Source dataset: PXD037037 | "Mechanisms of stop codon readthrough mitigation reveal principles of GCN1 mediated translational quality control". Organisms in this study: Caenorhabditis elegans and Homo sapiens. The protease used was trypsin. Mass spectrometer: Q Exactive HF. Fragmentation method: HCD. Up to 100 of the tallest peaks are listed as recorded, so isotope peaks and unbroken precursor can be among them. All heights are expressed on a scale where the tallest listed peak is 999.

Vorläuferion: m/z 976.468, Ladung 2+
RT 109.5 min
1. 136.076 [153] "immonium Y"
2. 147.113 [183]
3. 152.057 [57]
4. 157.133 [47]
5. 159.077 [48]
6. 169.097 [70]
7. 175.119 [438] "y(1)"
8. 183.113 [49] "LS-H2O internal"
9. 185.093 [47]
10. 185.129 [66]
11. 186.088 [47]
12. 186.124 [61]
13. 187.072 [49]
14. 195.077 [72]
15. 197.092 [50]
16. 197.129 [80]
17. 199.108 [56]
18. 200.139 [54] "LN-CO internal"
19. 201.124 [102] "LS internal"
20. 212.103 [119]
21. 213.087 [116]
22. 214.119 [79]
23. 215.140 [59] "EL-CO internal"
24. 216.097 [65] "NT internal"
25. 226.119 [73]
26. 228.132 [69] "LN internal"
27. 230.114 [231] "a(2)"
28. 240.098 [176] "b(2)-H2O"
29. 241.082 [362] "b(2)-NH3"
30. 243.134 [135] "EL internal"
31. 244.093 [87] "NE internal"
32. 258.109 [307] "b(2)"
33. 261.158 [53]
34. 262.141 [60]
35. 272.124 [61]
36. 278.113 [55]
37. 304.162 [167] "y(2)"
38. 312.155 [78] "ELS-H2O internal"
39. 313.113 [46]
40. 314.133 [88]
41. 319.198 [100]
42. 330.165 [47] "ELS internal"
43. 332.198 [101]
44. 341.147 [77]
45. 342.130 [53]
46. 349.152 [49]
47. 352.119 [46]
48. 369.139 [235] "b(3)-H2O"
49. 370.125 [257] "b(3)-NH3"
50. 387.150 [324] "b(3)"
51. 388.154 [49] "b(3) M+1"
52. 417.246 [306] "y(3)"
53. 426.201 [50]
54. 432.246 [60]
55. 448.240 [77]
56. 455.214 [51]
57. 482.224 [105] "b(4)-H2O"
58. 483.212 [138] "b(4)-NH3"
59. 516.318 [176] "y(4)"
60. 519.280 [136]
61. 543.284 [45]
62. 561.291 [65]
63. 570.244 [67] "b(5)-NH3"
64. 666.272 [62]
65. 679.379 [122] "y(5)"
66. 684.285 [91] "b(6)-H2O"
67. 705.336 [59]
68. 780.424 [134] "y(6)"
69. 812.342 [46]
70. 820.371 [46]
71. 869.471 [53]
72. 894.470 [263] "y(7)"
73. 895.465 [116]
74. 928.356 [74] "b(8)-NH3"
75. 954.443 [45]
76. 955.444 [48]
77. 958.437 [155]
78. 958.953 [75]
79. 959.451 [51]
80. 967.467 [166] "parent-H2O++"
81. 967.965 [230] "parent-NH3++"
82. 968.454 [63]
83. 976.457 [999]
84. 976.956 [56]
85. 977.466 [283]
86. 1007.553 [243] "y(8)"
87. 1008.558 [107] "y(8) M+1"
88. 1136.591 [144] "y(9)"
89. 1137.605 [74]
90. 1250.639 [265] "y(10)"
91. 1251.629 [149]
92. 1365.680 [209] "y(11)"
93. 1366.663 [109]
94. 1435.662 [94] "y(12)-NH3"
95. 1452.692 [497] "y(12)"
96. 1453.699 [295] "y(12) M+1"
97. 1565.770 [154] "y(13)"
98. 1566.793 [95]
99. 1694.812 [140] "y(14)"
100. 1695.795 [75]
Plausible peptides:
- QEELSDNELNTYVIER (prob. 0.99)
Chemical formula: C82H130N22O33
Calculated mass: 1950.9171 Da
Cleavages seen: 14 of 15
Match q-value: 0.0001
Protein: DNA polymerase V (CELE_K04C2.2, Q21210)
Measured neutral mass: 1950.921 Da